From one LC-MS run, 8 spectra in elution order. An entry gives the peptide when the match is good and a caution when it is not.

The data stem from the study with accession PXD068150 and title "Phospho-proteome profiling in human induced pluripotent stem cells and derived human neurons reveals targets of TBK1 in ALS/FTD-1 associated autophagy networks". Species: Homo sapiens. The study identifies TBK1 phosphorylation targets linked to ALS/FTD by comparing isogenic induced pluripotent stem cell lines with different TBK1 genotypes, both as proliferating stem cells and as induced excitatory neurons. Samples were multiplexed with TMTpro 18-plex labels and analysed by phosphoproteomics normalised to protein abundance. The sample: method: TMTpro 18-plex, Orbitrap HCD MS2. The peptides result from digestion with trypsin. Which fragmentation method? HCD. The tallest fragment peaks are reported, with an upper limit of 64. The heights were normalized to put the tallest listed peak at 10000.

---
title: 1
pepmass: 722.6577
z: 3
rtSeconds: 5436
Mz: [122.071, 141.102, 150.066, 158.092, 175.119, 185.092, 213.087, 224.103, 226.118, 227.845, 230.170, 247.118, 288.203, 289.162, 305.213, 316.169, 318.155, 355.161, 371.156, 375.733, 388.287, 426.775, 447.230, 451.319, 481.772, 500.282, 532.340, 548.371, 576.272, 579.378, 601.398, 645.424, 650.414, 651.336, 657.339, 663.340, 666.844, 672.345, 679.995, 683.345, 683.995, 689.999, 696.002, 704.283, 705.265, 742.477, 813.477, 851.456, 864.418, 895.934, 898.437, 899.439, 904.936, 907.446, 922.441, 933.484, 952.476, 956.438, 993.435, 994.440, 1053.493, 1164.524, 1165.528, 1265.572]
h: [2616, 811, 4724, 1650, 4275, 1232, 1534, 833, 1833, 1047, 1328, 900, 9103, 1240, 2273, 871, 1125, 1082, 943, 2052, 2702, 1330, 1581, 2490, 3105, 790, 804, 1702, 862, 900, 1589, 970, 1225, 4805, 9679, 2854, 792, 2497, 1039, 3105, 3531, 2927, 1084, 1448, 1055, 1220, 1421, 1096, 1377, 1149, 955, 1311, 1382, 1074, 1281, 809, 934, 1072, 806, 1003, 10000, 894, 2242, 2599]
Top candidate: (+304.21)-K(+304.21)DETS(+79.97)S(+79.97)SSEANSR (prob. 15%); else (+304.21)-K(+304.21)DET(+79.97)S(+79.97)SSSEANSR (prob. 10%); else (+304.21)-K(+304.21)DET(+79.97)SS(+79.97)SSEANSR (prob. 10%); else (+304.21)-K(+304.21)DETS(+79.97)SS(+79.97)SEANSR (prob. 10%); else anything else (prob. 55%)
Fragment ions (first sequence): 158.092 [y1-NH3]; 175.119 [y1]; 305.213 [intact tag]; 426.775 [b2^2+]; 447.230 [y4]; 576.272 [y5]; 689.999 [precursor-H3PO4^3+]

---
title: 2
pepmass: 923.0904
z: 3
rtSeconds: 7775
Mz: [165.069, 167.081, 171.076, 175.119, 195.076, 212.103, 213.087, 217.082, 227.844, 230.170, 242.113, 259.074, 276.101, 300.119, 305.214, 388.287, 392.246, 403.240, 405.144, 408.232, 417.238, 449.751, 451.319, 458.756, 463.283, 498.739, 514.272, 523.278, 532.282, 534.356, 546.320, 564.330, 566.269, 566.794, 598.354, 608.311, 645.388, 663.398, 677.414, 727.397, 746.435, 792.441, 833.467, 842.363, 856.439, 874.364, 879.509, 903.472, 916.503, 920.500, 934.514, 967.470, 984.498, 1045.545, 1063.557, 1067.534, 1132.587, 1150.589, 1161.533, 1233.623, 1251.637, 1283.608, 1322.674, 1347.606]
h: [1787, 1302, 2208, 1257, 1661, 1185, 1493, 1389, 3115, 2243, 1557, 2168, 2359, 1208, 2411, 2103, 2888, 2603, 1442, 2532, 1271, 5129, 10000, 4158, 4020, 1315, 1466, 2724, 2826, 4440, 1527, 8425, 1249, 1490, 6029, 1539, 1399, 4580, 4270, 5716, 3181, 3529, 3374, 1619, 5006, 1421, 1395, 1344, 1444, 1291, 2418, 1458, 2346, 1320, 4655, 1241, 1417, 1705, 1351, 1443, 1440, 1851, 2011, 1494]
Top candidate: (+304.21)-SATLS(+79.97)STESTASEM(+15.99)QEEM(+15.99)K(+304.21) (prob. 70%); else (+304.21)-SATLSS(+79.97)TESTASEM(+15.99)QEEM(+15.99)K(+304.21) (prob. 25%)
From protein: A-kinase anchor protein 12 (AKAP12, Q02952)
Residues: 640-658
Fragment ions (first sequence): 217.082 [int(ES)]; 276.101 [int(M(+15.99)Q)]; 305.214 [intact tag]; 392.246 [b1]; 405.144 [int(EM(+15.99)Q)]; 451.319 [y1]; 463.283 [b2]; 534.356 [y2-CH4SO]; 546.320 [b3-H2O]; 564.330 [b3]; 566.269 [y6^2+]; 598.354 [y2]; 663.398 [y3-CH4SO]; 677.414 [b4]; 727.397 [y3]; 746.435 [b5-H3PO4]; 792.441 [y4-CH4SO]; 833.467 [b6-H3PO4]; 856.439 [y4]; 920.500 [y5-CH4SO]; 934.514 [b7-H3PO4]; 967.470 [y5-NH3]; 984.498 [y5]; 1063.557 [b8-H3PO4]; 1067.534 [y6-CH4SO]; 1150.589 [b9-H3PO4]; 1161.533 [b8]; 1251.637 [b10-H3PO4]; 1283.608 [y8-CH4SO]; 1322.674 [b11-H3PO4]; 1347.606 [y8]

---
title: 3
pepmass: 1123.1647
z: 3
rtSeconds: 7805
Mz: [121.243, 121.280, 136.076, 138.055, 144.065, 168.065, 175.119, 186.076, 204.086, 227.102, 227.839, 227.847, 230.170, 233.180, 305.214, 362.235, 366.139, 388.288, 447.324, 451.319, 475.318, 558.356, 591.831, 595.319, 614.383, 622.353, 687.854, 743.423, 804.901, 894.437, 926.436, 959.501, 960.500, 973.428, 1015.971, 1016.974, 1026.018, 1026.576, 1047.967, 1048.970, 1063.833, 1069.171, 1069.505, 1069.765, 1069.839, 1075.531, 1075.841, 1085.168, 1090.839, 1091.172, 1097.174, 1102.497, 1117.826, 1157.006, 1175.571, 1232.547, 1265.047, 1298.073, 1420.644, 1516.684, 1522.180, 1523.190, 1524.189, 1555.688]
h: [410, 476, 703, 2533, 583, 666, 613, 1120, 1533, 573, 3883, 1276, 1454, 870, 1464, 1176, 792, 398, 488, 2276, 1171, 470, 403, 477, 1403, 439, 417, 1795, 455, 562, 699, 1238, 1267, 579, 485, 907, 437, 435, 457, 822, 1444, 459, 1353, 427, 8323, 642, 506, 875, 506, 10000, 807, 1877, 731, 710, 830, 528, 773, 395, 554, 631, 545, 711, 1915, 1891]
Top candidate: (+304.21)-GLM(+15.99)AGGRPEGQYS(+79.97)EDEDTDTDEYK(+304.21) (prob. 75%); else (+304.21)-GLM(+15.99)AGGRPEGQY(+79.97)SEDEDTDTDEYK(+304.21) (prob. 15%)
From protein: Chaperone Ric-8A (RIC8A, Q9NPQ8)
Residues: 424-447
Fragment ions (first sequence): 136.076 [imm. Y]; 305.214 [intact tag]; 362.235 [b1]; 447.324 [a2]; 451.319 [y1]; 475.318 [b2]; 558.356 [b3-CH4SO]; 595.319 [b9^2+]; 614.383 [y2]; 622.353 [b3]; 687.854 [b11^2+]; 743.423 [y3]; 959.501 [y5]; 960.500 [y5 iso1]; 1047.967 [b17-H3PO4^2+]; 1175.571 [y7]

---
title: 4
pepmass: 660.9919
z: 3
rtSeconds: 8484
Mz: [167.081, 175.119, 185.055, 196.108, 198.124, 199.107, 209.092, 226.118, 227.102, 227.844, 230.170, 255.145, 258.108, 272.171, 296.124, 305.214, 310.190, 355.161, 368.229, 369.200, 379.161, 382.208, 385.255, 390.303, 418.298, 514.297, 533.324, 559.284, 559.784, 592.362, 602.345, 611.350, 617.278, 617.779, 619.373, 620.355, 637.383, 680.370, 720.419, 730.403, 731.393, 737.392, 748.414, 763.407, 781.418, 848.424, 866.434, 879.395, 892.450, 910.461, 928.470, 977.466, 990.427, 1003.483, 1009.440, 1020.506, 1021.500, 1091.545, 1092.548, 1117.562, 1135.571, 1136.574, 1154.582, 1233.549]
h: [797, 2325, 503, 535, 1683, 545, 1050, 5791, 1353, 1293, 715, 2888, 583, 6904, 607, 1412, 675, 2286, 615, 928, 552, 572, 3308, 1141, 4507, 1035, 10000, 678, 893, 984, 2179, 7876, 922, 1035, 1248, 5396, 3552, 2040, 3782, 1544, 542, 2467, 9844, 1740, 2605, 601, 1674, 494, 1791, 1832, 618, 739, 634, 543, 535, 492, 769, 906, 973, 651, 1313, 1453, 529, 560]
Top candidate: (+304.21)-LDSQPQETS(+79.97)PELPR (prob. 98%)
Mods: a TMTpro tag on the N-terminus and phosphorylation on S9
Matched intensity: 76%
From protein: TRAF-type zinc finger domain-containing protein 1 (TRAFD1, O14545)
Residues: 407-420
Fragment ions: 175.119 [y1]; 198.124 [int(QP-CO)]; 199.107 [int(PE-CO)]; 209.092 [int(PE-H2O)]; 226.118 [int(QP)]; 227.102 [int(PE)]; 255.145 [y2-NH3]; 258.108 [int(QE)]; 272.171 [y2]; 305.214 [intact tag]; 355.161 [int(PQE)]; 368.229 [y3-NH3]; 385.255 [y3]; 390.303 [a1]; 418.298 [b1]; 514.297 [y4]; 533.324 [b2]; 592.362 [a3]; 602.345 [b3-H2O]; 611.350 [y5]; 617.278 [y10^2+]; 617.779 [y10^2+ iso1]; 620.355 [b3]; 680.370 [y6-H3PO4]; 720.419 [a4]; 730.403 [b4-H2O]; 731.393 [b4-NH3]; 748.414 [b4]; 781.418 [y7-H3PO4]; 879.395 [y7]; 910.461 [y8-H3PO4]; 990.427 [y8-H2O]; 1135.571 [y10-H3PO4]; 1136.574 [y10-H3PO4 iso1]; 1233.549 [y10]

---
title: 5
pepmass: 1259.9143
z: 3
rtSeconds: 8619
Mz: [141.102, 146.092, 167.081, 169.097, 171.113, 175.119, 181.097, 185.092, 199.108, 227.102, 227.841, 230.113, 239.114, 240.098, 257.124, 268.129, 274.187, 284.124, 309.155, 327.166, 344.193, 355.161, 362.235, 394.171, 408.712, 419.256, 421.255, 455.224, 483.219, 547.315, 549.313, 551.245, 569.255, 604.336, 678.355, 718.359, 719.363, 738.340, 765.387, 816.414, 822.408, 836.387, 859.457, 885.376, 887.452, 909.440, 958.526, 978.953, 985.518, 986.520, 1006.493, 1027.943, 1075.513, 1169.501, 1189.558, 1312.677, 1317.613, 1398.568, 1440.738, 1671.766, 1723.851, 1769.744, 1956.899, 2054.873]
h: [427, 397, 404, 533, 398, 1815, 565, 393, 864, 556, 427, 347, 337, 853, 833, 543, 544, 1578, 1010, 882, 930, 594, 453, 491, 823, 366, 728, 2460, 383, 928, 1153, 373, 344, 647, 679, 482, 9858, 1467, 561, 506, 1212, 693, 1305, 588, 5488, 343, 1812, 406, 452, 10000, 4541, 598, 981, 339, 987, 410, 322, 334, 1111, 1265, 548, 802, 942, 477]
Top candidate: (+304.21)-GGQGDPAVPTQQPADPSTPEQQNS(+79.97)PSGSEQFVR (prob. 99%)
Mods: a TMTpro tag on the N-terminus and phosphorylation on S24
Matched intensity: 90%
From protein: Zinc finger protein 185 (ZNF185, O15231)
Residues: 496-528
Fragment ions: 141.102 [int(PA-CO)]; 167.081 [int(PS-H2O)]; 169.097 [int(PA)]; 171.113 [int(AV)]; 175.119 [y1]; 181.097 [int(PT-H2O)]; 185.092 [int(PS)]; 199.108 [int(PT)]; 227.102 [int(PE)]; 230.113 [int(TQ)]; 257.124 [int(QQ)]; 274.187 [y2]; 284.124 [int(DPA)]; 309.155 [int(PTQ-H2O)]; 327.166 [int(PTQ)]; 355.161 [int(PEQ)]; 362.235 [b1]; 419.256 [b2]; 421.255 [y3]; 455.224 [y8^2+]; 483.219 [int(PEQQ)]; 547.315 [b3]; 549.313 [y4]; 569.255 [int(PADPST)]; 604.336 [b4]; 678.355 [y5]; 719.363 [b5]; 765.387 [y6]; 816.414 [b6]; 822.408 [y7]; 836.387 [y15-H3PO4^2+]; 859.457 [a7]; 885.376 [y15^2+]; 887.452 [b7]; 909.440 [y8]; 958.526 [a8]; 978.953 [y18-H3PO4^2+]; 986.520 [b8]; 1006.493 [y9]; 1027.943 [y18^2+]; 1075.513 [y10-H3PO4]; 1169.501 [y21^2+]; 1189.558 [y11-H3PO4]; 1312.677 [b11]; 1317.613 [y12-H3PO4]; 1398.568 [y12-NH3]; 1440.738 [b12]; 1671.766 [y15-H3PO4]; 1723.851 [b15]; 1769.744 [y15]; 1956.899 [y18-H3PO4]; 2054.873 [y18]

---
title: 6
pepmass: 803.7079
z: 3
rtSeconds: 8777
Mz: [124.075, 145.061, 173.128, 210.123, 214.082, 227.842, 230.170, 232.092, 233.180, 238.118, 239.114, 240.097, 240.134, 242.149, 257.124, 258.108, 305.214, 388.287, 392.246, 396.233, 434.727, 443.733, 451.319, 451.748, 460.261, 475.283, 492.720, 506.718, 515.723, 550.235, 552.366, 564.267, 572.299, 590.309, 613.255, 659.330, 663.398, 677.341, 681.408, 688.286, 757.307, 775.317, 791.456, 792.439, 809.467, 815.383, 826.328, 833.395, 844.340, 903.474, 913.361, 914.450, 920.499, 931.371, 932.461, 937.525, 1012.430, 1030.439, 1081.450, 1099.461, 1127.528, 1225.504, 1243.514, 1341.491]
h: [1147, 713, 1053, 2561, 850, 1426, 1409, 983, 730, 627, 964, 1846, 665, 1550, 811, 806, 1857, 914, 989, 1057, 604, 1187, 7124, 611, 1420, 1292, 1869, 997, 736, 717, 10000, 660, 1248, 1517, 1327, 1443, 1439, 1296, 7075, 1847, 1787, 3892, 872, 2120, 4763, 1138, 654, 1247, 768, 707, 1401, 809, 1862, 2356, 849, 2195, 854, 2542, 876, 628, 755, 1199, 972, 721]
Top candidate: (+304.21)-ST(+79.97)DSSS(+79.97)VSGSLQQETK(+304.21) (prob. 55%); else (+304.21)-ST(+79.97)DSS(+79.97)SVSGSLQQETK(+304.21) (prob. 35%)
From protein: Caspase activity and apoptosis inhibitor 1 (CAAP1, Q9H8G2)
Residues: 89-104
Fragment ions (first sequence): 145.061 [int(SG)]; 214.082 [int(SGS-H2O)]; 232.092 [int(SGS)]; 240.097 [int(QE-H2O)]; 242.149 [int(LQ)]; 257.124 [int(QQ)]; 258.108 [int(QE)]; 305.214 [intact tag]; 392.246 [b1]; 396.233 [y4-H2O^2+]; 451.319 [y1]; 460.261 [y5-H2O^2+]; 475.283 [b2-H3PO4]; 552.366 [y2]; 590.309 [b3-H3PO4]; 663.398 [y3-H2O]; 677.341 [b4-H3PO4]; 681.408 [y3]; 688.286 [b3]; 757.307 [b4-H2O]; 775.317 [b4]; 791.456 [y4-H2O]; 792.439 [y4-NH3]; 809.467 [y4]; 844.340 [b5-H2O]; 920.499 [y5-NH3]; 931.371 [b6-H3PO4]; 937.525 [y5]; 1030.439 [b7-H3PO4]; 1341.491 [b10-H2O]

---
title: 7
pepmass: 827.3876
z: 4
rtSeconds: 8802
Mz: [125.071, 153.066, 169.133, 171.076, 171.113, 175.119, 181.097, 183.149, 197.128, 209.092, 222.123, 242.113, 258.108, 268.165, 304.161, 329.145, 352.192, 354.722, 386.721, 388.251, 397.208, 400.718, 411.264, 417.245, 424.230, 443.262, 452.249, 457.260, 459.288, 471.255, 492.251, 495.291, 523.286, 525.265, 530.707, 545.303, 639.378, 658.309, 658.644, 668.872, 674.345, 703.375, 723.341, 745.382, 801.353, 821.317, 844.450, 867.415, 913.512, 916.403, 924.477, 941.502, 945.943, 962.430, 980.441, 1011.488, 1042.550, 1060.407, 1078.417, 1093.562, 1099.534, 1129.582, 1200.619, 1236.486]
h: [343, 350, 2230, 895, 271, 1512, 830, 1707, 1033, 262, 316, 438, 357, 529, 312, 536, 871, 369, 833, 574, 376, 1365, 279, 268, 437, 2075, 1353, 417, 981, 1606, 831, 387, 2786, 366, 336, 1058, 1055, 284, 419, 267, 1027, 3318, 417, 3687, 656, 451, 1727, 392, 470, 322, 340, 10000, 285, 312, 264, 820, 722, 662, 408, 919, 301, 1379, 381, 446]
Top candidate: (+304.21)-M(+15.99)APT(+79.97)PIPTRS(+79.97)PSDSSTASTPVAEQIER (prob. 70%); else (+304.21)-M(+15.99)APT(+79.97)PIPT(+79.97)RSPSDSSTASTPVAEQIER (prob. 15%); else (+304.21)-M(+15.99)APT(+79.97)PIPTRSPS(+79.97)DSSTASTPVAEQIER (prob. 10%)
From protein: Drebrin (DBN1, Q16643)
Residues: 328-354
Fragment ions (first sequence): 169.133 [int(PV-CO)]; 171.113 [int(VA)]; 175.119 [y1]; 197.128 [int(PV)]; 258.108 [int(EQ)]; 268.165 [int(PVA)]; 304.161 [y2]; 329.145 [int(AEQ)]; 397.208 [int(PVAE)]; 417.245 [y3]; 452.249 [b1]; 459.288 [b2-CH4SO]; 471.255 [y8^2+]; 495.291 [a2]; 523.286 [b2]; 525.265 [int(PVAEQ)]; 545.303 [y4]; 674.345 [y5]; 703.375 [b4-H3PO4]; 745.382 [y6]; 801.353 [b4]; 844.450 [y7]; 867.415 [b13-H3PO4^2+]; 913.512 [b6-H3PO4]; 916.403 [b13^2+]; 924.477 [y8-NH3]; 941.502 [y8]; 1011.488 [b6]; 1042.550 [y9]; 1099.534 [y21-H3PO4^2+]; 1129.582 [y10]; 1200.619 [y11]

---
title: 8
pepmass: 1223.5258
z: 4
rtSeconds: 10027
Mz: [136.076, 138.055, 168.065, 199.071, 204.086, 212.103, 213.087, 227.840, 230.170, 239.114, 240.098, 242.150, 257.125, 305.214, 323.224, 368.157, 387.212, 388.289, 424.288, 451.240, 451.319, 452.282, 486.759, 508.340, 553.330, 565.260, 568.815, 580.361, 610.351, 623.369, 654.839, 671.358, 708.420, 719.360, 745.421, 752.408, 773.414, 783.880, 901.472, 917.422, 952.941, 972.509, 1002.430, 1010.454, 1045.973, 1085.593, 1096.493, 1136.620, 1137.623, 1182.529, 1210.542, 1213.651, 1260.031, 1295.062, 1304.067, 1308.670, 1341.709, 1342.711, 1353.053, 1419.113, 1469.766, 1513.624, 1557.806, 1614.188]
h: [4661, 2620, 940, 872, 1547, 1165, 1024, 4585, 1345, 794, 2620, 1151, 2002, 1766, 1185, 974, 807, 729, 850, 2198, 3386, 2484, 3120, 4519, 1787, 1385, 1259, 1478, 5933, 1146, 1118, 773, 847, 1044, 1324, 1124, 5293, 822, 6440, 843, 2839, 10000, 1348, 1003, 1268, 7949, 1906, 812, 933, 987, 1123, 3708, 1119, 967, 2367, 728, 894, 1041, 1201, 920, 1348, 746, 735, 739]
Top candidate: (+304.21)-FTGYQAIQQQSSS(+79.97)ETEGEGGNTADAS(+79.97)SEEEGDRVEEDGK(+304.21) (prob. 5%); else (+304.21)-FTGYQAIQQQSS(+79.97)SETEGEGGNTADAS(+79.97)SEEEGDRVEEDGK(+304.21) (prob. 5%); else (+304.21)-FTGYQAIQQQSSS(+79.97)ETEGEGGNTADASS(+79.97)EEEGDRVEEDGK(+304.21) (prob. 5%); else (+304.21)-FTGYQAIQQQSS(+79.97)SETEGEGGNTADASS(+79.97)EEEGDRVEEDGK(+304.21) (prob. 5%); else anything else (prob. 80%)
Fragment ions (first sequence): 136.076 [imm. Y]; 242.150 [int(IQ)]; 257.125 [int(QQ)]; 305.214 [intact tag]; 424.288 [a1]; 451.319 [y1]; 452.282 [b1]; 508.340 [y2]; 553.330 [b2]; 568.815 [y7^2+]; 610.351 [b3]; 623.369 [y3]; 654.839 [y9^2+]; 719.360 [y10^2+]; 745.421 [a4]; 752.408 [y4]; 773.414 [b4]; 783.880 [y11^2+]; 901.472 [b5]; 972.509 [b6]; 1002.430 [y15-NH3^2+]; 1085.593 [b7]; 1136.620 [y7]; 1137.623 [y7 iso1]; 1213.651 [b8]; 1260.031 [y21-NH3^2+]; 1308.670 [y9]; 1341.709 [b9]; 1342.711 [b9 iso1]; 1353.053 [y23-NH3^2+]; 1469.766 [b10]